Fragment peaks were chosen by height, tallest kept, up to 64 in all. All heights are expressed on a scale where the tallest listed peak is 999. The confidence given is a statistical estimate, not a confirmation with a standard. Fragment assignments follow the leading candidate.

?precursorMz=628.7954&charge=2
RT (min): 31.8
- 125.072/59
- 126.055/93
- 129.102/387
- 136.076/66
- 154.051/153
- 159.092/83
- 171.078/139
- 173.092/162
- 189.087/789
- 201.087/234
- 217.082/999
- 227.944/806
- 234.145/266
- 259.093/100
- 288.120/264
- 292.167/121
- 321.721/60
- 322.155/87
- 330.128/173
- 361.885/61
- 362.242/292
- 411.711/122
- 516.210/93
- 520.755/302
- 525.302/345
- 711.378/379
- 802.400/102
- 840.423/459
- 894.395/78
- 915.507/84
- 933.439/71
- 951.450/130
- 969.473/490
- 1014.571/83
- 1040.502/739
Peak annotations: 129.102 y1-H2O | 136.076 immonium Y | 159.092 immonium W | 173.092 int(EA-CO) | 189.087 a2 | 201.087 int(EA) | 217.082 b2 | 234.145 y2 | 259.093 int(EE) | 288.120 b3 | 292.167 int(YK) | 330.128 int(EAE) | 362.242 y3 | 411.711 y6-H2O 2+ | 516.210 int(AEEW) | 520.755 y8 2+ | 525.302 y4 | 711.378 y5 | 840.423 y6 | 951.450 y7-H2O | 969.473 y7 | 1040.502 y8
Top candidate: SEAEEWYKSK, very high, 99%
Calculated monoisotopic mass: 1255.5721 Da | Matched intensity: 79% | Backbone bonds with an ion: 7 of 9 | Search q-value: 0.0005 | Specificity: one end was not made by the enzyme | Residues whose order the peaks leave open: S1-E2, S9-K10

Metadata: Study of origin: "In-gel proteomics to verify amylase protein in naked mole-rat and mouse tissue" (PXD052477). Species listed for the study: Mus musculus and Heterocephalus glaber. Sample details: extract: in-gel tryptic digest. Proteolysis: trypsin. Spectra from Orbitrap Exploris 480, fragmentation method HCD.